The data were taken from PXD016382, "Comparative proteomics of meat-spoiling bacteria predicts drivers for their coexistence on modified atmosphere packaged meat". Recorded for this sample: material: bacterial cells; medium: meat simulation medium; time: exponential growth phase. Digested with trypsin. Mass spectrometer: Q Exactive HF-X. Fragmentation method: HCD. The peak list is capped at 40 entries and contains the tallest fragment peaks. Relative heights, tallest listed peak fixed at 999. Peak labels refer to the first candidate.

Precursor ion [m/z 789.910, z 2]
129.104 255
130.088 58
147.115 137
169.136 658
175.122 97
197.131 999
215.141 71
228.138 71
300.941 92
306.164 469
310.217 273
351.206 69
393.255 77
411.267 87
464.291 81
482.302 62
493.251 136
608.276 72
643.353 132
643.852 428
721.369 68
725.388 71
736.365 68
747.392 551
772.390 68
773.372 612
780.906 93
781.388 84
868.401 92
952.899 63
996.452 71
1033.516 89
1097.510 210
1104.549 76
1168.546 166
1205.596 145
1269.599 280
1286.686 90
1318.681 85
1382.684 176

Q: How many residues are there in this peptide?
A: Number of residues: 14.

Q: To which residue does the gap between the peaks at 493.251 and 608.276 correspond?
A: The spacing comes out at 115.025. That corresponds to aspartate (D), residue mass 115.027.

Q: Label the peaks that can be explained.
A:
y1-H2O	129.104
y1-NH3	130.088
y1	147.115
a2	169.136
b2	197.131
IT internal	215.141
b3	310.217
b4-H2O	393.255
b4	411.267
b5-H2O	464.291
b5	482.302
y4	493.251
y5	608.276
y6	721.369
p-H2O++	780.906
p-NH3++	781.388
y7	868.401
y8	996.452
y9-CH4SO	1033.516
y9	1097.510
y10-CH4SO	1104.549
y10	1168.546
y11-CH4SO	1205.596
y11	1269.599
y12-CH4SO	1318.681
y12	1382.684

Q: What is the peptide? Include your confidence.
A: PVITATQM[+15.9949]LDSMQK
Confidence: 99%
Next best: none

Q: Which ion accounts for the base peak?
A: The ion b2 accounts for m/z 197.131: the first 2 residues (PV), charge 1+.